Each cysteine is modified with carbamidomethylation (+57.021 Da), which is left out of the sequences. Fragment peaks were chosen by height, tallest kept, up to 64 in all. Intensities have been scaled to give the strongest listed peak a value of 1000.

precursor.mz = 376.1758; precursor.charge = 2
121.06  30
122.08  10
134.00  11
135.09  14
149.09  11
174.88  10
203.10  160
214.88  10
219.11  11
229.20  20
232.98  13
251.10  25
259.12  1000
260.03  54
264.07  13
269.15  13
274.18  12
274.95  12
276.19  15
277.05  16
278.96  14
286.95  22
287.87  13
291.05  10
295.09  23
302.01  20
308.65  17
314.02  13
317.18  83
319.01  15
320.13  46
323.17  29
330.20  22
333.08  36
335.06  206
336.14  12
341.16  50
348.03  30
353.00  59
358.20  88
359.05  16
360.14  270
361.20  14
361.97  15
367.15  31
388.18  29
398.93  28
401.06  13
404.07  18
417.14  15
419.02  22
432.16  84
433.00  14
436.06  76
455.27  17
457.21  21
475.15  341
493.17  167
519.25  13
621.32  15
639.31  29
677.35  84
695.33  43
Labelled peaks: no ion series assigned
Ranking: no confident match

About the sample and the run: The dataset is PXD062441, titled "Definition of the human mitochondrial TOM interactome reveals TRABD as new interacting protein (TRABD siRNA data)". Sample from Homo sapiens. The sample: strain: HEK293 Flp-In T-REx; material: whole cell lysate; medium: SILAC DMEM high glucose with 10% dialyzed FBS; time: 72 h after siRNA transfection; silac mix: TRABD siRNA versus non-targeting siRNA. Cleaved with trypsin. Fragmentation was carried out by HCD, with Orbitrap Ascend as the instrument. Low-resolution MS/MS; allow 0.5 m/z on fragment masses.